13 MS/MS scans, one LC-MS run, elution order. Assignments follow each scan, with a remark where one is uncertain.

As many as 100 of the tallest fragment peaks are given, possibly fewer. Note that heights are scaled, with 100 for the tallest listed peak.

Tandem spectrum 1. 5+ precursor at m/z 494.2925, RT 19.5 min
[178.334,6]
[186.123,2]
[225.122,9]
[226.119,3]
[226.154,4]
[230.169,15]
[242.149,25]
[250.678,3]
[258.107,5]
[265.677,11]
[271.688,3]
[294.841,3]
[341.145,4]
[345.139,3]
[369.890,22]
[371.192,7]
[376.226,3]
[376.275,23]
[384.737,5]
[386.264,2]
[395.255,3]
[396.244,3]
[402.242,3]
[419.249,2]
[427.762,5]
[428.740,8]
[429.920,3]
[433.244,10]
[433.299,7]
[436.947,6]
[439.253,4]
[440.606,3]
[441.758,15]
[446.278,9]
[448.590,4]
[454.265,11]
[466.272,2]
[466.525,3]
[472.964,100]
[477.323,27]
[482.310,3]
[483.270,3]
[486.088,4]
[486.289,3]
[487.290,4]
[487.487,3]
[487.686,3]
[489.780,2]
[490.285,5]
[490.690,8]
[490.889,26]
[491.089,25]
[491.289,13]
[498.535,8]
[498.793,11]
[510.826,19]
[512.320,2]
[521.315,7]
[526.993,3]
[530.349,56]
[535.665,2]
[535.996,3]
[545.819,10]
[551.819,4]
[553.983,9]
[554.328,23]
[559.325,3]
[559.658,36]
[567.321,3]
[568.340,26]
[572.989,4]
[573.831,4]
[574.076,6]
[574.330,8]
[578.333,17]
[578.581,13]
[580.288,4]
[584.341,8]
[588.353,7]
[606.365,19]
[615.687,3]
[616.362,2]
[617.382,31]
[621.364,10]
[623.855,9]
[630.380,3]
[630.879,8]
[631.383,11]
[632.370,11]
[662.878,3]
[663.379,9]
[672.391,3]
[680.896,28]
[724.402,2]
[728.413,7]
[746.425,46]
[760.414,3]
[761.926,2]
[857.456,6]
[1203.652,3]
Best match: RRPENPK[TMT6plex]PQDGK[TMT6plex]ETK[TMT6plex] (99%)
Calculated monoisotopic mass: 2466.4275 Da
Mass error: -0.6 ppm
Intensity explained: 34%
Protein: Y-box-binding protein 1 (YBX1, P67809)
Ions assigned:
680.896 → y8²⁺
477.323 → y2
490.889 → p-NH3⁵⁺
568.340 → y6²⁺
491.089 → p-NH3⁵⁺ iso1
554.328 → b7²⁺
376.275 → y1
369.890 → b7³⁺
606.365 → y3
510.826 → y5²⁺
230.169 → cleaved tag
491.289 → p-NH3⁵⁺ iso2
454.265 → y8³⁺
632.370 → y7²⁺
621.364 → b12³⁺
545.819 → b7-NH3²⁺
623.855 → y7-NH3²⁺
490.690 → p-H2O⁵⁺
588.353 → y3-H2O
341.145 → int. PEN
402.242 → b8³⁺
483.270 → b10³⁺
724.402 → b10²⁺

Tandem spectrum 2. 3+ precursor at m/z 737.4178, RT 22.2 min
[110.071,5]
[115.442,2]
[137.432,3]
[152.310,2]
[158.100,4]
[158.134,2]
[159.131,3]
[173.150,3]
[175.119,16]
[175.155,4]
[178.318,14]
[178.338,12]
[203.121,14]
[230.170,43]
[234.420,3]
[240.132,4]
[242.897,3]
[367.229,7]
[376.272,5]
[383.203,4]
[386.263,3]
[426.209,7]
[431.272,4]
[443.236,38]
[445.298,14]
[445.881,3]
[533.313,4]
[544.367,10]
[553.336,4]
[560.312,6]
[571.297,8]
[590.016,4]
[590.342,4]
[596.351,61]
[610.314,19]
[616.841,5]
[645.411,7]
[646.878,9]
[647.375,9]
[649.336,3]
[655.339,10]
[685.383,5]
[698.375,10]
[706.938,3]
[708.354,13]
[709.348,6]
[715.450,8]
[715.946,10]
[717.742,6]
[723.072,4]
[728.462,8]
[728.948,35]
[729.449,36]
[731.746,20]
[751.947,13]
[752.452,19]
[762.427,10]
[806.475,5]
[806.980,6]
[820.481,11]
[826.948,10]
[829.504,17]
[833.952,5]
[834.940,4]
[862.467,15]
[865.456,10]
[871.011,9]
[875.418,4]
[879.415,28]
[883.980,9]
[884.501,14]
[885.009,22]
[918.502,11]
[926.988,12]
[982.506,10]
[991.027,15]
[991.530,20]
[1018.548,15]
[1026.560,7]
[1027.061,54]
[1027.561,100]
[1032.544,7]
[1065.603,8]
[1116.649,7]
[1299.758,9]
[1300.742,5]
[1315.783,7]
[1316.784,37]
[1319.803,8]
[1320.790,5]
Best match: SK[TMT6plex]VGSTENIK[TMT6plex]HQPGGGR (99%)
Calculated monoisotopic mass: 2209.2333 Da
Mass error: -0.8 ppm
Intensity explained: 29%
Protein: Microtubule-associated protein 4 (MAP4, P27816)
Ions assigned:
230.170 → cleaved tag
443.236 → y5
885.009 → b12²⁺ iso1
731.746 → p-NH3³⁺
752.452 → b10²⁺ iso1
175.119 → y1
1018.548 → b16²⁺
445.298 → b2
884.501 → b12²⁺
708.354 → y7
751.947 → b10²⁺
820.481 → b11²⁺
918.502 → b7
544.367 → b3
647.375 → y10²⁺ iso1
646.878 → y10²⁺
571.297 → y6
1065.603 → y8
426.209 → y5-NH3
1032.544 → b8
833.952 → y14²⁺
110.071 → H immonium
533.313 → y8²⁺

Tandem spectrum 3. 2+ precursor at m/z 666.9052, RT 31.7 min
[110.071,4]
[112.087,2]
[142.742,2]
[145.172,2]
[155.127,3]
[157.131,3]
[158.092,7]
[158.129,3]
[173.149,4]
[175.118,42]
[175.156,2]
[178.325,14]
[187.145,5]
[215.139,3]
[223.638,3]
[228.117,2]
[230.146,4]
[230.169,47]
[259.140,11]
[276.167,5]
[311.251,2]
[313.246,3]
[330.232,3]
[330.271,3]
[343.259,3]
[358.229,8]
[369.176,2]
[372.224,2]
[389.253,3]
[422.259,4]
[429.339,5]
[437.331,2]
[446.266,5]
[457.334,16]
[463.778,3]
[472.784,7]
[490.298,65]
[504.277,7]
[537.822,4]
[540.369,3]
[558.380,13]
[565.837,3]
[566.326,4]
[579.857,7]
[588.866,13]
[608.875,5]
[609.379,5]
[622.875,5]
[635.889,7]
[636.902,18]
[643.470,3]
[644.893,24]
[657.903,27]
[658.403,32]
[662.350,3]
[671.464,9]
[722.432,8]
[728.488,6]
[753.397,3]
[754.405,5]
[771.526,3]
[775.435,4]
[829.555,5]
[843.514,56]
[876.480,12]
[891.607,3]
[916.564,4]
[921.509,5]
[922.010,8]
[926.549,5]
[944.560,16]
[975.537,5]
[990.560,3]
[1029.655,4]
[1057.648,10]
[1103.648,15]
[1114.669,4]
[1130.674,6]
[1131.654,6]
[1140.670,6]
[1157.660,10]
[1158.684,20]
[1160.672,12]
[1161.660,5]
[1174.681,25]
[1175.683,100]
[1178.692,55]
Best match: [TMT6plex]-KVTLGDTLTR (60%); else K[TMT6plex]VTLGDTLTR (35%)
The peaks do not settle the modification site.
Protein: Apoptotic chromatin condensation inducer in the nucleus (ACIN1, Q9UKV3)
Ions assigned (best match):
490.298 → y4
843.514 → b6
230.169 → cleaved tag
175.118 → y1
658.403 → p-H2O²⁺ iso1
657.903 → p-H2O²⁺
1158.684 → b9
457.334 → b2
944.560 → b7
558.380 → b3
876.480 → y8
259.140 → y2-NH3
1057.648 → b8
671.464 → b4
472.784 → b7²⁺
579.857 → b9²⁺
158.092 → y1-NH3
1140.670 → b9-H2O
728.488 → b5
926.549 → b7-H2O
429.339 → a2
975.537 → y9
187.145 → int. TL-CO
276.167 → y2
422.259 → b6²⁺
916.564 → a7
1029.655 → a8
775.435 → y7
662.350 → y6
643.470 → a4
540.369 → b3-H2O
463.778 → b7-H2O²⁺
330.271 → a1
389.253 → y3
215.139 → int. TL
112.087 → R-NH3 immonium
372.224 → y3-NH3

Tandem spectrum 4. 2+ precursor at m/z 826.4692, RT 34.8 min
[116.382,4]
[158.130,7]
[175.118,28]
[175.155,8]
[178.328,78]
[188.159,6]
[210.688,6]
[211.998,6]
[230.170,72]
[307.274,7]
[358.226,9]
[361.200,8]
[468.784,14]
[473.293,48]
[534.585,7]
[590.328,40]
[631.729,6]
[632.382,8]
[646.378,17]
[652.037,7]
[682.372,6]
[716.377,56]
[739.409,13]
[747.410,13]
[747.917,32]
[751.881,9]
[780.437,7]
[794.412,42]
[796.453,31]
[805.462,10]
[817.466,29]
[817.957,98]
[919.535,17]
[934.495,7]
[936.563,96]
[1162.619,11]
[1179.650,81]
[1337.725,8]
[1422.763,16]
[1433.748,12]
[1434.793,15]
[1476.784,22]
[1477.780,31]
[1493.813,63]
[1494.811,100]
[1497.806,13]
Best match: [TMT6plex]-KDGADFAK[TMT6plex]WR (55%); else K[TMT6plex]DGADFAK[TMT6plex]WR (10%)
The peaks do not settle the modification site.
Ions assigned (best match):
817.957 → p-NH3²⁺
936.563 → y5
1179.650 → y8
230.170 → cleaved tag
716.377 → b5
473.293 → b2
590.328 → y8²⁺
817.466 → p-H2O²⁺
175.118 → y1
646.378 → b8²⁺
919.535 → y5-NH3
468.784 → y5²⁺
739.409 → b9²⁺
1162.619 → y8-NH3
361.200 → y2
934.495 → b7

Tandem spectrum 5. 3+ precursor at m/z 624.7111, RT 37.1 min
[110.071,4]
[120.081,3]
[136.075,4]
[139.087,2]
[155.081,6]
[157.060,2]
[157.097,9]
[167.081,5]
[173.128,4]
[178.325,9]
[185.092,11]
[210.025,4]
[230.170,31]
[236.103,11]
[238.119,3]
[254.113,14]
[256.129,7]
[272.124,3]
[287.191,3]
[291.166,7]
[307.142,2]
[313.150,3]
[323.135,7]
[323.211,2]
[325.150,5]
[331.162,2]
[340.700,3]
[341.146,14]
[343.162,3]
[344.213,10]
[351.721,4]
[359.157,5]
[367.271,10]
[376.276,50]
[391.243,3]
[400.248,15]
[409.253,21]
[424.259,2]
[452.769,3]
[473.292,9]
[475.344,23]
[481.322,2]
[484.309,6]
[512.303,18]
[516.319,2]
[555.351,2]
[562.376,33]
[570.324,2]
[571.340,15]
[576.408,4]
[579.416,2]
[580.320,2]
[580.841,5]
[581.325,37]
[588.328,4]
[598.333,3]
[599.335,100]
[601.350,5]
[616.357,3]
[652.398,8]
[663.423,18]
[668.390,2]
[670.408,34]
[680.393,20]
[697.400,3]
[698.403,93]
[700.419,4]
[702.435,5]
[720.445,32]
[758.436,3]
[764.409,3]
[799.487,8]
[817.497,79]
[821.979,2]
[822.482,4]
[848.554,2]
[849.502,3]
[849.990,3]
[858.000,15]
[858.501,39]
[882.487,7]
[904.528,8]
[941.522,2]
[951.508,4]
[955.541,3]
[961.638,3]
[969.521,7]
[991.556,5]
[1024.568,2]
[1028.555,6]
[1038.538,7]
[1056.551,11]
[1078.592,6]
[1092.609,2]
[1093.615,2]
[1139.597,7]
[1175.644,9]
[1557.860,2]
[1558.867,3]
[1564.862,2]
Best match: K[TMT6plex]DQYFLDK[TMT6plex]K[TMT6plex] (90%)
Calculated monoisotopic mass: 1871.1125 Da
Mass error: -0.6 ppm
Intensity explained: 13%
Protein: Structural maintenance of chromosomes protein 3 (SMC3, Q9UQE7)
Ions assigned:
376.276 → y1
230.170 → cleaved tag
367.271 → y2²⁺
473.292 → b2
1139.597 → b7
601.350 → b3
700.419 → y7²⁺
136.075 → Y immonium
961.638 → y4
120.081 → F immonium
764.409 → b4
1024.568 → b6
481.322 → y4²⁺
848.554 → y3

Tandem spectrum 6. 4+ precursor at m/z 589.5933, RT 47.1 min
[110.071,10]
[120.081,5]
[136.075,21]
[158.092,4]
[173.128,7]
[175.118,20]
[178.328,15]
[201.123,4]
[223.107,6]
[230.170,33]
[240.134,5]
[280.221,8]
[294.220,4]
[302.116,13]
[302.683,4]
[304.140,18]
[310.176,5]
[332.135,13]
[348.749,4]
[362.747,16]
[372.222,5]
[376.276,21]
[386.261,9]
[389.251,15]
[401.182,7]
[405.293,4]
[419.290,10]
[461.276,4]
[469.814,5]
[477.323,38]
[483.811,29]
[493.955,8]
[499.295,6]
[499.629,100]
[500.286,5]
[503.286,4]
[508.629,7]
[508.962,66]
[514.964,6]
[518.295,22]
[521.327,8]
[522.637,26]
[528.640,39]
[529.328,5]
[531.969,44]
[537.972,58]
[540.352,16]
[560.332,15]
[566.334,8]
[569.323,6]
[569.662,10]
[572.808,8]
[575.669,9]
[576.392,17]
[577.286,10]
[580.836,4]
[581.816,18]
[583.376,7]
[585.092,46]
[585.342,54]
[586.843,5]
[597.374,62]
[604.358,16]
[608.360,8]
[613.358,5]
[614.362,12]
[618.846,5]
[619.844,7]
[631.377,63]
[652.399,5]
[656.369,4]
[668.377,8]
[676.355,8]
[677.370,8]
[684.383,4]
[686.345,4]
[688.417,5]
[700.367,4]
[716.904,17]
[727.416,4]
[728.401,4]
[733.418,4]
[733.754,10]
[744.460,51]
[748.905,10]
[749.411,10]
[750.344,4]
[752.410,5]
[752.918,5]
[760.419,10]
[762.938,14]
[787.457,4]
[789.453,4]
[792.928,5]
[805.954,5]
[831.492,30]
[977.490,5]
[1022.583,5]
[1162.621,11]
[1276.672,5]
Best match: [TMT6plex]-K[TMT6plex]HLEINPD[Dehydrated]HSIIETLR (85%)
Calculated monoisotopic mass: 2354.3476 Da
Mass error: -1.5 ppm
Intensity explained: 49%
Protein: Heat shock protein HSP 90-alpha (HSP90AA1, P07900)
Ions assigned:
508.962 → b9³⁺
631.377 → y5
597.374 → b6²⁺
537.972 → b10³⁺
585.342 → p-NH3⁴⁺
744.460 → y6
585.092 → p-H2O⁴⁺
230.170 → cleaved tag
831.492 → y7
483.811 → b4²⁺
518.295 → y4
175.118 → y1
581.816 → y10²⁺
540.352 → b5²⁺
362.747 → b2²⁺
389.251 → y3
762.938 → b9²⁺
332.135 → int. PD[Dehydrated]H
1162.621 → y10
110.071 → H immonium
419.290 → b3²⁺
575.669 → b11³⁺
572.808 → y10-H2O²⁺
173.128 → int. SI-CO
500.286 → y4-H2O
372.222 → y3-NH3
1276.672 → y11
613.358 → b12³⁺
158.092 → y1-NH3
201.123 → int. SI
294.220 → b1²⁺
656.369 → b13³⁺

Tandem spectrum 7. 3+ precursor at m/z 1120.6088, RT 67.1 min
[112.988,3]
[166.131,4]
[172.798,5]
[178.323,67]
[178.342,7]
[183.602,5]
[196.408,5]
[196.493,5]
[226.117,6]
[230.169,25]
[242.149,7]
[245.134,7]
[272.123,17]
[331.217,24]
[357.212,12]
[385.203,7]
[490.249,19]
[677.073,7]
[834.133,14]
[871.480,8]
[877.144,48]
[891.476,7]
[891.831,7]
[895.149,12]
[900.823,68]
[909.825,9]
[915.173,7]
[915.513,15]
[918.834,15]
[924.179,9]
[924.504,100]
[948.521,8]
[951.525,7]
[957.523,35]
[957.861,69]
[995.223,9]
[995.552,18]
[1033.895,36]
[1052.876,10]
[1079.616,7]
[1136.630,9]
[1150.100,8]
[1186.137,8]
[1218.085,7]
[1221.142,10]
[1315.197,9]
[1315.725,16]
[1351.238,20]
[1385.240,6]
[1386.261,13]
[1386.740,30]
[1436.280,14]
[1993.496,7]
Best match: [TMT6plex]-TPGEEK[TMT6plex]IN[Deamidated]TLK[TMT6plex]EENTQEAAVLNGVS (65%); else [TMT6plex]-TPGEEK[TMT6plex]INTLK[TMT6plex]EEN[Deamidated]TQEAAVLNGVS (10%)
The peaks do not settle the modification site.
Ions assigned (best match):
957.523 → y16-NH3²⁺
1386.740 → b19²⁺
230.169 → cleaved tag
331.217 → b1
1351.238 → b18²⁺
1315.725 → b17²⁺
1436.280 → b20²⁺
1136.630 → b14²⁺
1079.616 → b13²⁺

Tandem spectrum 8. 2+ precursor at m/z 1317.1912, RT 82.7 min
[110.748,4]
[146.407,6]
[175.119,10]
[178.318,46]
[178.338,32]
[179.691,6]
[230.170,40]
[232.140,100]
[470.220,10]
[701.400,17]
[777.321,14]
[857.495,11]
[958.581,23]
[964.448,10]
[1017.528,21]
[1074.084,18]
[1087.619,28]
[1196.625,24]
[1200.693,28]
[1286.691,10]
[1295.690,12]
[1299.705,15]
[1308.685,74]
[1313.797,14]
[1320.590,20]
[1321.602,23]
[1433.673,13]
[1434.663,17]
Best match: ELSGTIK[TMT6plex]EILGTAQSVGC[Carbamidomethyl]NVDGR (90%)
Calculated monoisotopic mass: 2632.3693 Da
Mass error: -0.6 ppm
Intensity explained: 61%
Protein: Large ribosomal subunit protein uL11 (RPL12, P30050)
Ions assigned:
232.140 → y2
1308.685 → p-NH3²⁺
230.170 → cleaved tag
1087.619 → b8
1200.693 → b9
1321.602 → y13 iso1
958.581 → b7
1320.590 → y13
777.321 → y7
1313.797 → b10
1433.673 → y14
175.119 → y1
470.220 → b5-H2O

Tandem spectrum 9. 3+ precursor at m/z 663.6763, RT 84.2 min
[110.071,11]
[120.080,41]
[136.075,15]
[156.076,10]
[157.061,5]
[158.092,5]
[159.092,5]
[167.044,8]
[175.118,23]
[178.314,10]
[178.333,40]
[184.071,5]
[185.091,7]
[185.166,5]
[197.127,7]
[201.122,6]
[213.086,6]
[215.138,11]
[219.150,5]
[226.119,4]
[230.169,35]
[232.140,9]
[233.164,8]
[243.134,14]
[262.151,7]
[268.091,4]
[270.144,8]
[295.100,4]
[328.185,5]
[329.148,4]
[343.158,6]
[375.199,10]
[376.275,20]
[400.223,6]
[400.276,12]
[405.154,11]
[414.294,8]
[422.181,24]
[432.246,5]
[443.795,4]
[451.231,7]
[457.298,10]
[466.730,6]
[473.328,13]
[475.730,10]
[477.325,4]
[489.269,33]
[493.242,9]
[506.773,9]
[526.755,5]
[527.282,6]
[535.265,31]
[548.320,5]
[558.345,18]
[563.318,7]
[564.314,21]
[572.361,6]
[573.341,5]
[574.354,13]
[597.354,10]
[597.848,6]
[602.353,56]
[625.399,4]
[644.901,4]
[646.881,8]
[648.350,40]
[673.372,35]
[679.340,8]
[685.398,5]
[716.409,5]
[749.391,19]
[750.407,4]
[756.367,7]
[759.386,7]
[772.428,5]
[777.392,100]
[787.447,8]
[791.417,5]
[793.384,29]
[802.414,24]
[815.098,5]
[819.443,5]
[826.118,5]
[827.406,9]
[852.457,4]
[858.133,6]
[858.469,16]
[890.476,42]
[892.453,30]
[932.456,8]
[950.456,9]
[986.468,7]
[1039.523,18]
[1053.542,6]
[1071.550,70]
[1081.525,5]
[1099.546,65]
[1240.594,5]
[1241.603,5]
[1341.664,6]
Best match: [TMT6plex]-GLGTDED[Dehydrated]SLIEIIC[Carbamidomethyl]SR (60%); else [TMT6plex]-GLGTDEDS[Dehydrated]LIEIIC[Carbamidomethyl]SR (25%)
The peaks do not settle the modification site.
Ions assigned (best match):
777.392 → y6
1071.550 → a9
1099.546 → b9
890.476 → y7
648.350 → y5
673.372 → b5
230.169 → cleaved tag
535.265 → y4
422.181 → y3
802.414 → b6
175.118 → y1
558.345 → b4
400.276 → b2
405.154 → y3-NH3
457.298 → b3
986.468 → b8
262.151 → y2
759.386 → y6-H2O
1341.664 → b11
158.092 → y1-NH3

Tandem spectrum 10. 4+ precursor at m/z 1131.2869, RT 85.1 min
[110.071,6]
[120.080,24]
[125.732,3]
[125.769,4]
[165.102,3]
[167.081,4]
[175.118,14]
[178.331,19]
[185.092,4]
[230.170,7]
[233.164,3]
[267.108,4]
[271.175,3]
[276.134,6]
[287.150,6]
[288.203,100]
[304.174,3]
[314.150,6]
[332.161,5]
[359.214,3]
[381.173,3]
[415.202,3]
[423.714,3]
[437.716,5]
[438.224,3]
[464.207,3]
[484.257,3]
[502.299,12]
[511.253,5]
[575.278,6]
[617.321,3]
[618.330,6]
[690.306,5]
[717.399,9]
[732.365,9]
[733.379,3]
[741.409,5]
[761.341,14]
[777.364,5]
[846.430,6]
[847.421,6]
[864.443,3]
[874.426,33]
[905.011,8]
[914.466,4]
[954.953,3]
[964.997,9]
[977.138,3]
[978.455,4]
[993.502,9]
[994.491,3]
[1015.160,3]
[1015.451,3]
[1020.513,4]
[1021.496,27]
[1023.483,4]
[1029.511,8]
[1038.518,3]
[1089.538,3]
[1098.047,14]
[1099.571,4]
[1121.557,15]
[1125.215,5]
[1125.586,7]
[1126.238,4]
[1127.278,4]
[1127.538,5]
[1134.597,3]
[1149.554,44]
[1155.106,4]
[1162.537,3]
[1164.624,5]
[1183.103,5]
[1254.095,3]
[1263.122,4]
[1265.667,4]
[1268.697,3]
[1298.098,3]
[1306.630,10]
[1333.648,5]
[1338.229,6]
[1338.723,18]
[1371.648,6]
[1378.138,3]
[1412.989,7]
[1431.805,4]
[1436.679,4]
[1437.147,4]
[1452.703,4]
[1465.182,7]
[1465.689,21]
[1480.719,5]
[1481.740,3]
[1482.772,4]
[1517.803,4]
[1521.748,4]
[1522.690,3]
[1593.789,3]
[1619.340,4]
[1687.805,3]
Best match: FRC[Carbamidomethyl]PEALFQPSFLGMESC[Carbamidomethyl]GIHETTFNSIMK[TMT6plex]C[Carbamidomethyl]DVDIR (99%)
Calculated monoisotopic mass: 4521.1251 Da
Mass error: -1.5 ppm
Intensity explained: 71%
Ions assigned:
288.203 → y2
1149.554 → b9
874.426 → b7
1021.496 → b8
120.080 → F immonium
1465.689 → y23²⁺ iso1
1121.557 → a9
761.341 → b6
1098.047 → y16²⁺
175.118 → y1
502.299 → y4
1306.630 → y20²⁺
993.502 → a8
732.365 → y16³⁺
964.997 → y14²⁺
1029.511 → y15²⁺
1465.182 → y23²⁺
230.170 → cleaved tag
846.430 → a7
276.134 → int. FQ
287.150 → b2-NH3
575.278 → b9²⁺
314.150 → int. PSF-H2O
110.071 → H immonium
690.306 → b5
511.253 → b8²⁺
1125.215 → y27³⁺
332.161 → int. PSF
1183.103 → y18²⁺
1333.648 → b11
1480.719 → b12
777.364 → y6
437.716 → b7²⁺
914.466 → y13²⁺
1452.703 → a12
185.092 → int. PS
1265.667 → y8
1020.513 → y15-H2O²⁺
267.108 → int. HE
1521.748 → y24²⁺
1436.679 → y22²⁺
167.081 → int. PS-H2O
1263.122 → y19²⁺
1089.538 → y16-NH3²⁺
1593.789 → b13
977.138 → y23³⁺
304.174 → b2
464.207 → b3
1298.098 → y20-NH3²⁺
271.175 → y2-NH3
733.379 → y10²⁺
617.321 → y5
1134.597 → y7
1254.095 → y19-H2O²⁺
381.173 → b6²⁺

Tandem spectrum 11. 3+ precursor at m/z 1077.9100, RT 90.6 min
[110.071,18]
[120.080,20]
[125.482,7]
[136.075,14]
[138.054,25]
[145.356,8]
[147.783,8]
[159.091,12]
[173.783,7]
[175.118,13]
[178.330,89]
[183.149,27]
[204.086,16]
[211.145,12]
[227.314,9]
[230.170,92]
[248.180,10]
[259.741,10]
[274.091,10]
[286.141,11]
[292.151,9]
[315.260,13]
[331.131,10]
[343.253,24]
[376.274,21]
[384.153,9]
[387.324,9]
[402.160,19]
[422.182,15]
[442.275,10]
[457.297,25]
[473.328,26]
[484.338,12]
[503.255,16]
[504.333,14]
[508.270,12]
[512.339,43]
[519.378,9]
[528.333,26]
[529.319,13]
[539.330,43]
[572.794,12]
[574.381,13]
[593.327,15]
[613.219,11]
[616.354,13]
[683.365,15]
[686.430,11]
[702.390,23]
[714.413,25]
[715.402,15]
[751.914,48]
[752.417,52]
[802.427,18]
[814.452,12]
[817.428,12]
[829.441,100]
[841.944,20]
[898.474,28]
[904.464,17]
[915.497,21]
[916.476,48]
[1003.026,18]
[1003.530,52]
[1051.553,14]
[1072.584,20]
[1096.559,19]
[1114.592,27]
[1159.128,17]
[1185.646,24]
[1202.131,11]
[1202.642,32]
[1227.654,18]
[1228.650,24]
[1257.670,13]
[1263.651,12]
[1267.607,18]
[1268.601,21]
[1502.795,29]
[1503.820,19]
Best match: [TMT6plex]-INAWN[Deamidated]SPTLPIYEPGLK[TMT6plex]EVVESC[Carbamidomethyl]R (90%)
Calculated monoisotopic mass: 3230.7051 Da
Mass error: +0.9 ppm
Intensity explained: 39%
Protein: UDP-glucose 6-dehydrogenase (UGDH, O60701)
Ions assigned:
829.441 → b5
230.170 → cleaved tag
752.417 → y11²⁺ iso1
751.914 → y11²⁺
916.476 → b6
1502.795 → y11
898.474 → b6-H2O
528.333 → b3
714.413 → b4
457.297 → b2
1228.650 → b9 iso1
343.253 → b1
1096.559 → b8-H2O
1003.026 → y15²⁺
1227.654 → b9
422.182 → y3
136.075 → Y immonium
315.260 → a1
175.118 → y1
159.091 → W immonium
1202.131 → y19²⁺
286.141 → int. SPT

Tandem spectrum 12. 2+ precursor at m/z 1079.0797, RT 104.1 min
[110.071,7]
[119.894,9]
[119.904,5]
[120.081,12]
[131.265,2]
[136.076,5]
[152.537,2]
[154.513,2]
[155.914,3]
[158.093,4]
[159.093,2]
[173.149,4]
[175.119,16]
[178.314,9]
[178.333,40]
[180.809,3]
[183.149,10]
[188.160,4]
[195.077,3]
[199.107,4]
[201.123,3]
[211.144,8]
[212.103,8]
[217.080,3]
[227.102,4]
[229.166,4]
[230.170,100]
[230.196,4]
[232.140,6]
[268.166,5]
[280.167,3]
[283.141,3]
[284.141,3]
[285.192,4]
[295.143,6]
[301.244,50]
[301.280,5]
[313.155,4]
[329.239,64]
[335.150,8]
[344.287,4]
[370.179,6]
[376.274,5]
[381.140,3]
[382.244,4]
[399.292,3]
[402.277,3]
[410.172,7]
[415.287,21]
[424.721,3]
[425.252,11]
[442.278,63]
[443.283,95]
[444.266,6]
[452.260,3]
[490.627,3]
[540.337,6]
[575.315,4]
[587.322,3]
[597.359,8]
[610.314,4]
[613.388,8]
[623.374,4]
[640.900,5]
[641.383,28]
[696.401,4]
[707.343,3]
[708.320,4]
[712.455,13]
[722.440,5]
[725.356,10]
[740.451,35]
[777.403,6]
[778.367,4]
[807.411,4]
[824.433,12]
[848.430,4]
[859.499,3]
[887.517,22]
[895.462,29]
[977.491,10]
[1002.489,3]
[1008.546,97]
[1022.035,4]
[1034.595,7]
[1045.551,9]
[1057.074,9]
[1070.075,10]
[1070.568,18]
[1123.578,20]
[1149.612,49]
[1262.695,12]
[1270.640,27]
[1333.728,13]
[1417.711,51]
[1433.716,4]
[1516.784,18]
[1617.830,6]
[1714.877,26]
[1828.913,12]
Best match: [TMT6plex]-VNPTVFFDIAVD[Dehydrated]GEPLGR (75%); else [TMT6plex]-VNPTVFFDIAVDGE[Dehydrated]PLGR (15%)
The peaks do not settle the modification site.
Protein: Peptidyl-prolyl cis-trans isomerase A (PPIA, P62937)
Ions assigned (best match):
230.170 → cleaved tag
1008.546 → y10
443.283 → b2
329.239 → b1
442.278 → y4
1417.711 → y13
301.244 → a1
1149.612 → b8
740.451 → b5
895.462 → y9
641.383 → b4
1270.640 → y12
1714.877 → y16
887.517 → b6
415.287 → a2
1123.578 → y11
1516.784 → y14
1070.568 → p-NH3²⁺
175.119 → y1
712.455 → a5
1333.728 → b10
824.433 → y8
1262.695 → b9
1828.913 → y17
120.081 → F immonium
425.252 → y4-NH3
725.356 → y7
1070.075 → p-H2O²⁺
183.149 → int. PL-CO
613.388 → a4
212.103 → int. NP
211.144 → int. PL
410.172 → int. FFD
1034.595 → b7
1617.830 → y15
540.337 → b3
295.143 → int. FF
232.140 → y2
722.440 → b5-H2O
268.166 → int. PLG
623.374 → b4-H2O
199.107 → int. PT
807.411 → y8-NH3
158.093 → y1-NH3
227.102 → int. EP
707.343 → y7-H2O
381.140 → int. D[Dehydrated]GEP
201.123 → int. TV

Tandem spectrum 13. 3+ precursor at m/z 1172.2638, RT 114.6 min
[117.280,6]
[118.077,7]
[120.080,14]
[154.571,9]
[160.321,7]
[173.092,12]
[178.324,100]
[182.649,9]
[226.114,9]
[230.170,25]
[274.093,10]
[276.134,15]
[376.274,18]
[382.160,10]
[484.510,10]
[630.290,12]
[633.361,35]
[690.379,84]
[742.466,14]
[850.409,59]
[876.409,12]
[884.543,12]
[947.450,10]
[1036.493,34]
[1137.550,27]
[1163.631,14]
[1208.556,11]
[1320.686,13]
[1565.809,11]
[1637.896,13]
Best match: TAFQEALDAAGDK[TMT6plex]LVVVDFSATWC[Carbamidomethyl]GPC[Carbamidomethyl]K[TMT6plex] (90%)
Calculated monoisotopic mass: 3513.7678 Da
Mass error: +0.5 ppm
Intensity explained: 59%
Protein: Thioredoxin (TXN, P10599)
Ions assigned:
690.379 → y4
850.409 → y5
633.361 → y3
1036.493 → y6
1137.550 → y7
230.170 → cleaved tag
376.274 → y1
276.134 → int. FQ
120.080 → F immonium
173.092 → b2
876.409 → b8
630.290 → b6-H2O
1208.556 → y8
947.450 → b9

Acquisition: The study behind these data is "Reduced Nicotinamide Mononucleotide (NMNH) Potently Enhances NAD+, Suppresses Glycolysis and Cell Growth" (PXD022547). Derived from Homo sapiens. The proteins had been digested by trypsin. Instrument and fragmentation method: Orbitrap Fusion Lumos, HCD.